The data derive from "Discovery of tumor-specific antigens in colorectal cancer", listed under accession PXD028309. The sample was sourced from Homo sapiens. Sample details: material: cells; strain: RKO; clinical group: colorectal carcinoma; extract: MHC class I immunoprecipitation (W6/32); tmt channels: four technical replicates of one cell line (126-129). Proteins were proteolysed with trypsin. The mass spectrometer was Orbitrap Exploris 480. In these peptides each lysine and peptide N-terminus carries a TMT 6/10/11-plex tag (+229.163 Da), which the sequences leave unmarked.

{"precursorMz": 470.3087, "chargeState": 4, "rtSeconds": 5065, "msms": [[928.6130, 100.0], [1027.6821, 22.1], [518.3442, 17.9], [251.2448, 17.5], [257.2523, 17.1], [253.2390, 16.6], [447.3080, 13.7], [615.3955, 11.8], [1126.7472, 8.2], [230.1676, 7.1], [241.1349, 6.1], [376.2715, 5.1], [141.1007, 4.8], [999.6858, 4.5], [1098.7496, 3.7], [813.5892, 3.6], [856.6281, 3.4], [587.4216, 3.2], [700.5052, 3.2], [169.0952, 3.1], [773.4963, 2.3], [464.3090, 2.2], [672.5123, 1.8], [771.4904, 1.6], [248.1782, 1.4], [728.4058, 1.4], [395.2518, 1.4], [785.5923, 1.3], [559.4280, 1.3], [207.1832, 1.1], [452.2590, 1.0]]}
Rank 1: KLLDVVHPAAK (99%)
Modified residues: only the fixed ones
Precursor mass error: -0.7 ppm
Matched intensity: 75%
Backbone bonds with an ion: 10 of 10
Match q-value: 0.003
Specificity: one end was not made by the enzyme
Identified fragments:
int. PA-CO 141.1007
int. PA 169.0952
tag ion 230.1676
y1 376.2715
y2 447.3080
y3 518.3442
a1 559.4280
b1 587.4216
y4 615.3955
a2 672.5123
b2 700.5052
a3 785.5923
b3 813.5892
b4 928.6130
a5 999.6858
b5 1027.6821
a6 1098.7496
b6 1126.7472